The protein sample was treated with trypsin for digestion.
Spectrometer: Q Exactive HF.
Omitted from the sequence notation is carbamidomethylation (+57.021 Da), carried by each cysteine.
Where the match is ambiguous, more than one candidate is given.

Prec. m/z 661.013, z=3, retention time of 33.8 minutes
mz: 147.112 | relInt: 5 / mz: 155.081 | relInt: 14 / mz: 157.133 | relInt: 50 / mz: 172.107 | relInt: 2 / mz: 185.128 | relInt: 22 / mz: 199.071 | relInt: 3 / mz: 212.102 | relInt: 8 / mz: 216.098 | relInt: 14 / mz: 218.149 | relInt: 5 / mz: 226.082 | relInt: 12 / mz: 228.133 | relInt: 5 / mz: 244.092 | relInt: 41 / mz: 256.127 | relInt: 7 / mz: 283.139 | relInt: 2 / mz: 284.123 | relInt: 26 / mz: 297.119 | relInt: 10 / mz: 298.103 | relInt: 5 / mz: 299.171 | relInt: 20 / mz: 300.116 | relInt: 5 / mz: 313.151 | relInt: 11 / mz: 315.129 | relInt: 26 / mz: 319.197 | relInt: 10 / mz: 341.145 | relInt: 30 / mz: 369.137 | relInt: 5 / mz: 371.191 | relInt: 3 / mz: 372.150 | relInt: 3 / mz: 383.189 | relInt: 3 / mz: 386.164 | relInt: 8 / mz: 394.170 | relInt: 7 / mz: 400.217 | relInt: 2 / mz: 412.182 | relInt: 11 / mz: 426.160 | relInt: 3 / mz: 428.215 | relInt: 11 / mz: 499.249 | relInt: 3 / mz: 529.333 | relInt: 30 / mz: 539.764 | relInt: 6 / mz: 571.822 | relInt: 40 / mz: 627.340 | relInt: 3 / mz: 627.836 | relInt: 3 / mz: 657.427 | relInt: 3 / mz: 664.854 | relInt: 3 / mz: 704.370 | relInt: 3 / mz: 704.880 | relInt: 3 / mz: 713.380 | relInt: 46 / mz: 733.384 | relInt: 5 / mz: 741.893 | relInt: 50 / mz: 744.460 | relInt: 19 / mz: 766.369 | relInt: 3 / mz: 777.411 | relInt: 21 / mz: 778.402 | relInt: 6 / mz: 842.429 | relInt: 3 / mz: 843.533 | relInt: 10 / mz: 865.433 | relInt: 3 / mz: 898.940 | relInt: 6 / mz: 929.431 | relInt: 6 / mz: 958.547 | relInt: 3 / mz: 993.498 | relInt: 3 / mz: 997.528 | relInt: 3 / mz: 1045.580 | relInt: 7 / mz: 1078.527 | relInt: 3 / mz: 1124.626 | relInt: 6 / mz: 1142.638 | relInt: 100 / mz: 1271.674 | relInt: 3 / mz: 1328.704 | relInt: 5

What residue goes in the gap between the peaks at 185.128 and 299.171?
The gap amounts to 114.043; the matching residue is asparagine (N) at residue mass 114.043.

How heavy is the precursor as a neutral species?
1980.017 Da = 3 × (m/z − 1.00728).

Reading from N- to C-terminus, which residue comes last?
K, lysine.

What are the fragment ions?
m/z 147.112: y1 +K
m/z 218.149: y2 +A
m/z 319.197: y3 +T
m/z 529.333: y5 +PI
m/z 657.427: y6 +K
m/z 744.460: y7 +S
m/z 843.533: y8 +V
m/z 958.547: y9 +D
m/z 1045.580: y10 +S
m/z 1142.638: y11 +P
m/z 571.822: y11²⁺
m/z 1271.674: y12 +E
m/z 1328.704: y13 +G
m/z 664.854: y13²⁺
m/z 713.380: y14²⁺ +P
m/z 741.893: y15²⁺ +G
m/z 777.411: y16²⁺ +A
m/z 185.128: b2 +AI
m/z 299.171: b3 +N
m/z 428.215: b4 +E
m/z 499.249: b5 +A
m/z 1124.626: y11-H2O
m/z 627.340: y12-H2O²⁺
m/z 627.836: y12-NH3²⁺
m/z 704.370: y14-H2O²⁺
m/z 733.384: y15-NH3²⁺
m/z 766.369: b16-H2O²⁺
m/z 157.133: a2
m/z 400.217: a4
m/z 155.081: internal-GP
m/z 212.102: internal-GPG
m/z 216.098: internal-NE-CO
m/z 226.082: internal-NE-H2O
m/z 228.133: internal-IN
m/z 244.092: internal-NE
m/z 283.139: internal-AGPG
m/z 284.123: internal-PGE
m/z 297.119: internal-NEA-H2O
m/z 300.116: internal-PSD
m/z 315.129: internal-NEA
m/z 341.145: internal-GPGE
m/z 372.150: internal-NEAG

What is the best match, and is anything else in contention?
AINEAGPGEPSDVSKPITAK
Reliability: very high

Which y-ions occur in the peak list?
y1, y2, y3, y5, y6, y7, y8, y9, y10, y11, y12, y13, y14, y15 and y16.

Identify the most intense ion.
For m/z 1142.638, the assignment is y11: the last 11 residues (PSDVSKPITAK), charge 1+.